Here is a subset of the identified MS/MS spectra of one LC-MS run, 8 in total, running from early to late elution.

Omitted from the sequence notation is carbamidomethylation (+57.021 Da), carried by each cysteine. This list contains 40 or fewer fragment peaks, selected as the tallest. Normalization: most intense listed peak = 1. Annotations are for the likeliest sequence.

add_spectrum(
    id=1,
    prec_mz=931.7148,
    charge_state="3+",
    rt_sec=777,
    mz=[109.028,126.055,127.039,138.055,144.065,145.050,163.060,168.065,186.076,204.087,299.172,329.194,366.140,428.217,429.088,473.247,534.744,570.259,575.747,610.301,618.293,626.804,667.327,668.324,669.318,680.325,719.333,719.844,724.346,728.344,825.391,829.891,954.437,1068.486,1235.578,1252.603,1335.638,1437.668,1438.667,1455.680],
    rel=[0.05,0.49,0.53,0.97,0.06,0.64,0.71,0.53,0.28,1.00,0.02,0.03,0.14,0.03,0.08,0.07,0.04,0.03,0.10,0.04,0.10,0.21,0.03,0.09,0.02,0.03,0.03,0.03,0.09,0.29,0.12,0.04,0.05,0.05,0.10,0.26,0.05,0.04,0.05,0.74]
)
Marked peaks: 138.055 is oxonium HexNAc fragment | 144.065 is oxonium HexNAc fragment | 168.065 is oxonium HexNAc-2H2O | 186.076 is oxonium HexNAc-H2O | 204.087 is oxonium HexNAc | 299.172 is b3 | 329.194 is y3 | 366.140 is oxonium HexHexNAc | 428.217 is b4 | 473.247 is y5 | 534.744 is y11 2+ | 570.259 is y12 2+ | 610.301 is y6 | 626.804 is Y0 2+ | 667.327 is y7 | 724.346 is y8 | 728.344 is Y1 2+ | 825.391 is y9 | 829.891 is Y2 2+ | 954.437 is y10 | 1068.486 is y11 | 1252.603 is Y0 | 1455.680 is Y1
Hits:
- IAN(HexNAc2Hex7)ETGGHGSGPR (prob. 90%)
Source protein: Beta-glucuronidase (Gusb, P12265) | Protein's organism: Mus musculus | Measured neutral mass: 2792.123 Da | Order not shown by the fragments: G9-S10, G11-R13

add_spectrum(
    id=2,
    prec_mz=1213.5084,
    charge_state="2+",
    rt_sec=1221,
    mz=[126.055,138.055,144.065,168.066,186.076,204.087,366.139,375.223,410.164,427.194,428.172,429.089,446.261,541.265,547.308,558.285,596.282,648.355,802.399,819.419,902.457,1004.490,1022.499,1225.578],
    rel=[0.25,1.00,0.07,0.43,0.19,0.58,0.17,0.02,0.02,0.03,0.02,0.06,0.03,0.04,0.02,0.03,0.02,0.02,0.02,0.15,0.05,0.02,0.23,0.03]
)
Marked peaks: 138.055 is oxonium HexNAc fragment | 144.065 is oxonium HexNAc fragment | 168.066 is oxonium HexNAc-2H2O | 186.076 is oxonium HexNAc-H2O | 204.087 is oxonium HexNAc | 366.139 is oxonium HexHexNAc | 375.223 is y3 | 427.194 is b5-H2O | 446.261 is y4 | 541.265 is b6-NH3 | 547.308 is y5 | 558.285 is b6 | 648.355 is y6 | 819.419 is Y0 | 1022.499 is Y1 | 1225.578 is Y2
Hits:
- GNTTAIDK carrying about 1607 Da of N-glycan of unsettled composition (prob. 90%)
Measured neutral mass: 2425.002 Da

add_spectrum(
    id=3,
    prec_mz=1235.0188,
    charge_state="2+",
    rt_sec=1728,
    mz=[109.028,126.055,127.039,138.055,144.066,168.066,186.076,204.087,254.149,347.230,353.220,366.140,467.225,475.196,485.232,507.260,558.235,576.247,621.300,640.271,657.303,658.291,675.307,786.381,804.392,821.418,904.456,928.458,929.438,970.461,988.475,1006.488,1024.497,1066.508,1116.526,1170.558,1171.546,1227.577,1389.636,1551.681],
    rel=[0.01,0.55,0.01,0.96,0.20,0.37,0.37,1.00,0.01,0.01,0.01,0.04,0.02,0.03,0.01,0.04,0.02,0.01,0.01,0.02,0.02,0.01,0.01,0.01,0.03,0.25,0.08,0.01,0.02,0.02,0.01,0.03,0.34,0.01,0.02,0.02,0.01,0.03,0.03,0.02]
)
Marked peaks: 138.055 is oxonium HexNAc fragment | 144.066 is oxonium HexNAc fragment | 168.066 is oxonium HexNAc-2H2O | 186.076 is oxonium HexNAc-H2O | 204.087 is oxonium HexNAc | 347.230 is y3 | 366.140 is oxonium HexHexNAc | 475.196 is b4 | 507.260 is y4 | 558.235 is b5-H2O | 576.247 is b5 | 621.300 is y5 | 657.303 is b6-H2O | 658.291 is b6-NH3 | 675.307 is b6 | 821.418 is Y0 | 1024.497 is Y1 | 1170.558 is Y1+Fuc | 1227.577 is Y2 | 1389.636 is Y3 | 1551.681 is Y4
Hits:
- SLN(HexNAc5Hex3Fuc1)CTVK (prob. 90%)
Measured neutral mass: 2468.023 Da | Order not shown by the fragments: S1-L2

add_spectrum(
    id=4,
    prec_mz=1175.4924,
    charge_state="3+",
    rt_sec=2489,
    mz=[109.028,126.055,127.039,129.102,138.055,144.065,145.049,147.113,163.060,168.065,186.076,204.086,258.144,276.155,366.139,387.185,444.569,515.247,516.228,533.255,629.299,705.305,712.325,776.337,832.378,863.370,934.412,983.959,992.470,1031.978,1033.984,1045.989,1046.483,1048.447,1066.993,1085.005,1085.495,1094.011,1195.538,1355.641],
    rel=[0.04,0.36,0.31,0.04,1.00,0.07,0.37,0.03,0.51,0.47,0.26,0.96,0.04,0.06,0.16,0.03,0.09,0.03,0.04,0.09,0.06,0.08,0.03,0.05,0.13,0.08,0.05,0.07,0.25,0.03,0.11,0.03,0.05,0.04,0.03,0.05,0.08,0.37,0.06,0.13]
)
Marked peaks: 129.102 is y1-H2O | 138.055 is oxonium HexNAc fragment | 144.065 is oxonium HexNAc fragment | 147.113 is y1 | 168.065 is oxonium HexNAc-2H2O | 186.076 is oxonium HexNAc-H2O | 204.086 is oxonium HexNAc | 258.144 is y2-H2O | 276.155 is y2 | 366.139 is oxonium HexHexNAc | 387.185 is y3-H2O | 515.247 is y4-H2O | 516.228 is y4-NH3 | 533.255 is y4 | 629.299 is b6 | 705.305 is y6 | 776.337 is y7 | 863.370 is y8 | 934.412 is y9 | 992.470 is Y0 2+ | 1048.447 is y10 | 1094.011 is Y1 2+ | 1195.538 is Y2 2+ | 1355.641 is y13
Hits:
- NGTRAEPPLNASAGDQEEK, carrying an N-glycan of composition HexNAc2Hex7 (+1540.529 Da) at an undetermined site (prob. 90%)
Measured neutral mass: 3523.455 Da

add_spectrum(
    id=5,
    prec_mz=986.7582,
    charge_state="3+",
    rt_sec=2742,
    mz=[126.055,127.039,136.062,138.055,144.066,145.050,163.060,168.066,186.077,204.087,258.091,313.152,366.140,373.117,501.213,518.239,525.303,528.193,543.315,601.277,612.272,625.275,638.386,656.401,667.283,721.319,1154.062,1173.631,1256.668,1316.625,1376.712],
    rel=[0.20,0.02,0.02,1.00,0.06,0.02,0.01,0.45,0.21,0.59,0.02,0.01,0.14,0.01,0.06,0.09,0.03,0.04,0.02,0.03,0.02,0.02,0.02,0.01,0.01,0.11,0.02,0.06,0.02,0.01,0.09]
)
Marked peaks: 138.055 is oxonium HexNAc fragment | 144.066 is oxonium HexNAc fragment | 168.066 is oxonium HexNAc-2H2O | 186.077 is oxonium HexNAc-H2O | 204.087 is oxonium HexNAc | 258.091 is internal PC | 366.140 is oxonium HexHexNAc | 501.213 is y4-NH3 | 518.239 is y4 | 525.303 is b5-H2O | 528.193 is oxonium Hex2HexNAc | 543.315 is b5 | 638.386 is b6-H2O | 656.401 is b6 | 1173.631 is Y0 | 1376.712 is Y1
Hits:
- LVTQTIPCN(HexNAc4Hex6)K (prob. 90%)
Source protein: ADP-ribosyl cyclase/cyclic ADP-ribose hydrolase 1 (Cd38, P56528) | Protein's organism: Mus musculus | Measured neutral mass: 2957.253 Da | Order not shown by the fragments: L1-T5, P7-K10

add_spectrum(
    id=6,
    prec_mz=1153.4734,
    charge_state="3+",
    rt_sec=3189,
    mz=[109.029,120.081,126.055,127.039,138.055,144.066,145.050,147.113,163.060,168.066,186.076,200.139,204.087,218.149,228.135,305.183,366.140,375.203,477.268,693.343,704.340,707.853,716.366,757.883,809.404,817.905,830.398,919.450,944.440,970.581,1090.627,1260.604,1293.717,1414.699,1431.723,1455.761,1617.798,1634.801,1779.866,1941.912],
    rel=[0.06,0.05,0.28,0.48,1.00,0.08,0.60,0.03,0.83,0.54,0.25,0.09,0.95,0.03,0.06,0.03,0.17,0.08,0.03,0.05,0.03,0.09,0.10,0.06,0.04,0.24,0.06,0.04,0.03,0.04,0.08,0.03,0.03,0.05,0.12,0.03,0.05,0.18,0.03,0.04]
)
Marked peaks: 120.081 is imm F | 138.055 is oxonium HexNAc fragment | 144.066 is oxonium HexNAc fragment | 147.113 is y1 | 168.066 is oxonium HexNAc-2H2O | 186.076 is oxonium HexNAc-H2O | 200.139 is a2 | 204.087 is oxonium HexNAc | 218.149 is y2 | 228.135 is b2 | 305.183 is y3 | 366.140 is oxonium HexHexNAc | 375.203 is b3 | 477.268 is y5 | 693.343 is y7 | 716.366 is Y0 2+ | 817.905 is Y1 2+ | 830.398 is y8 | 919.450 is Y2 2+ | 944.440 is y9 | 1431.723 is Y0 | 1634.801 is Y1
Hits:
- NLFLNHSETASAK carrying about 2027 Da of N-glycan of unsettled composition (prob. 90%)
Measured neutral mass: 3457.398 Da

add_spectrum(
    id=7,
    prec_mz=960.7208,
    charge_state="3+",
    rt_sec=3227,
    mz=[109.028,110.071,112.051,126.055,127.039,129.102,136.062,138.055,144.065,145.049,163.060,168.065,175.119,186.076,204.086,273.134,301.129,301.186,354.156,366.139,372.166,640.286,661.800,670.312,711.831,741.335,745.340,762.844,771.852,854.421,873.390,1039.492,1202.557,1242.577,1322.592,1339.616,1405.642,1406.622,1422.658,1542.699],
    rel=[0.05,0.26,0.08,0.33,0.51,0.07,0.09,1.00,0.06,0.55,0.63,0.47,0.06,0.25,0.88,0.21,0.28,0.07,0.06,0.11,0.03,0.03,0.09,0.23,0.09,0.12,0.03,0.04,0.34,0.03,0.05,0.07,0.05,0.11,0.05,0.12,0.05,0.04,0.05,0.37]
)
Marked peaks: 110.071 is imm H | 138.055 is oxonium HexNAc fragment | 144.065 is oxonium HexNAc fragment | 168.065 is oxonium HexNAc-2H2O | 175.119 is y1 | 186.076 is oxonium HexNAc-H2O | 204.086 is oxonium HexNAc | 273.134 is a2 | 301.129 is b2 | 354.156 is b3-H2O | 366.139 is oxonium HexHexNAc | 372.166 is b3 | 640.286 is y5 | 670.312 is Y0 2+ | 741.335 is y6 | 771.852 is Y1 2+ | 854.421 is y7 | 873.390 is Y2 2+ | 1039.492 is y9 | 1202.557 is y10 | 1339.616 is Y0 | 1542.699 is Y1
Hits:
- HYAN(HexNAc2Hex7)ITNGMYR (prob. 90%)
Source protein: N-fatty-acyl-amino acid synthase/hydrolase PM20D1 (Pm20d1, Q8C165) | Protein's organism: Mus musculus | Measured neutral mass: 2879.141 Da | Order not shown by the fragments: N7-Y10

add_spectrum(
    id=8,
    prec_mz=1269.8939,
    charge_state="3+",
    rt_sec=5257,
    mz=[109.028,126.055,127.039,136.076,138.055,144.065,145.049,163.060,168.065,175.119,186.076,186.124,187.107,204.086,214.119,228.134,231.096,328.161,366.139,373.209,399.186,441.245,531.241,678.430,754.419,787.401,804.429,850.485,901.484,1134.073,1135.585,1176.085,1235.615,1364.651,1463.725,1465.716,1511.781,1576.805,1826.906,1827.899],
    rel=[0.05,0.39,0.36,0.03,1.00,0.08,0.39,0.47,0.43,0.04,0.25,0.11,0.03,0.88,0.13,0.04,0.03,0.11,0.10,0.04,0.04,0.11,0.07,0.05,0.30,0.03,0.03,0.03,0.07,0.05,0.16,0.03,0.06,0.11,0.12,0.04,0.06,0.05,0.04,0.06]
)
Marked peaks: 136.076 is imm Y | 138.055 is oxonium HexNAc fragment | 144.065 is oxonium HexNAc fragment | 168.065 is oxonium HexNAc-2H2O | 186.076 is oxonium HexNAc-H2O | 186.124 is a2 | 187.107 is y3 2+ | 204.086 is oxonium HexNAc | 214.119 is b2 | 228.134 is internal NI | 328.161 is b3 | 366.139 is oxonium HexHexNAc | 373.209 is y3 | 441.245 is b4 | 754.419 is y6 | 787.401 is b7-NH3 | 804.429 is b7 | 901.484 is y7 | 1134.073 is Y0 2+ | 1135.585 is y9 | 1235.615 is Y1 2+ | 1364.651 is y11 | 1463.725 is y12 | 1576.805 is y13 | 1826.906 is y15 | 1827.899 is y15 isotope
Hits:
- NVNISYIVNDSFFPQRPEK, carrying an N-glycan of composition HexNAc2Hex7 (+1540.529 Da) at an undetermined site (prob. 90%)
Measured neutral mass: 3806.660 Da

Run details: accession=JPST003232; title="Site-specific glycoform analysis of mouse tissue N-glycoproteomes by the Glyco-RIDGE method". Taxonomy: Mus musculus. The study maps site-specific N-glycoforms across six mouse tissues (kidney, liver, pancreas, spleen, stomach, testis) to compare glycan heterogeneity between tissues. It uses an MS1-based glycopeptide detection method (Glyco-RIDGE). Glycopeptides were desialylated and some were fractionated on reversed-phase (ODS) before LC-MS. Sample conditions: material: liver. Proteins were cut into peptides with trypsin. Run on LTQ Orbitrap Velos.